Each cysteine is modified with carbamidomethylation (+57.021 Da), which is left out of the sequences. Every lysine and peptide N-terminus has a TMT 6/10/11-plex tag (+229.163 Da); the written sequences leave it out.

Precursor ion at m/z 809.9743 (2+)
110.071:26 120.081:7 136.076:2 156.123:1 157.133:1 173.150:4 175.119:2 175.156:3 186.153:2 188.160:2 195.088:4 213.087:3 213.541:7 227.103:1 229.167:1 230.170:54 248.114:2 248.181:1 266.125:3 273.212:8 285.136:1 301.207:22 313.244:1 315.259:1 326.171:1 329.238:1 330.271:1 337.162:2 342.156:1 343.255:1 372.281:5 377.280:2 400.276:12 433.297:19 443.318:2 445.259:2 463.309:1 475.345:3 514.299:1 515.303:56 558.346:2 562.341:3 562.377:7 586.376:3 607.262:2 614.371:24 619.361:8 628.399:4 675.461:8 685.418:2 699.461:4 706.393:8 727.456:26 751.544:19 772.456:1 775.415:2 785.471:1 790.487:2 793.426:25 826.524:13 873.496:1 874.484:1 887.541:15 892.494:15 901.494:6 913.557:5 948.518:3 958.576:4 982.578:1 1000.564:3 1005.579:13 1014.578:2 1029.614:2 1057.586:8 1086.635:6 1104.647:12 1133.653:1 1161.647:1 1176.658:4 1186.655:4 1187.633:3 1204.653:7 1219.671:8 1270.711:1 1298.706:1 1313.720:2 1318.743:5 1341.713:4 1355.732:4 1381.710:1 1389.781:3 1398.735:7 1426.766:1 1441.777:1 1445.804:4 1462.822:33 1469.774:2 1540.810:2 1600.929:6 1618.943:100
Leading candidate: AVDVLVSSGEGK (prob. 0.99)
PTMs: only the fixed ones
Chemical formula: C65[13C]8H125N15[15N]2O23
Matched intensity: 63%
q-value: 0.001
Source protein: Proliferation-associated protein 2G4 (PA2G4, Q9UQ80)
Location: 225-236
Neutral mass: 1617.934 Da
Order taken from the database: G11-K12
Ions assigned:
230.170: cleaved tag
273.212: a1
301.207: b1
372.281: a2
400.276: b2
433.297: y2
515.303: b3
562.341: y3
586.376: a4
614.371: b4
619.361: y4
699.461: a5
706.393: y5
727.456: b5
775.415: y6-H2O
793.426: y6
826.524: b6
874.484: y7-H2O
892.494: y7
913.557: b7
982.578: b8-H2O
1005.579: y8
1086.635: y9-H2O
1104.647: y9
1186.655: b10
1219.671: y10
1318.743: y11
1618.943: parent

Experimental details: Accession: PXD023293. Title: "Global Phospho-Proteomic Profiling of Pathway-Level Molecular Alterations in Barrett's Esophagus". Species: Homo sapiens. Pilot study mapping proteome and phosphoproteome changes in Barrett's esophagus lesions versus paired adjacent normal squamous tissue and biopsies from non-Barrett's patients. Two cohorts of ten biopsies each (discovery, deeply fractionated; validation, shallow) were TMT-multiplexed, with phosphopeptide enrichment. Sample details: material: esophageal biopsy; multiplexed: Barrett's esophagus, paired adjacent normal and non-Barrett's control biopsies. Digestion was done with trypsin. The instrument in this experiment was Q Exactive HF-X. Fragment m/z values are singly charged equivalents where a charge could be assigned, and as recorded otherwise.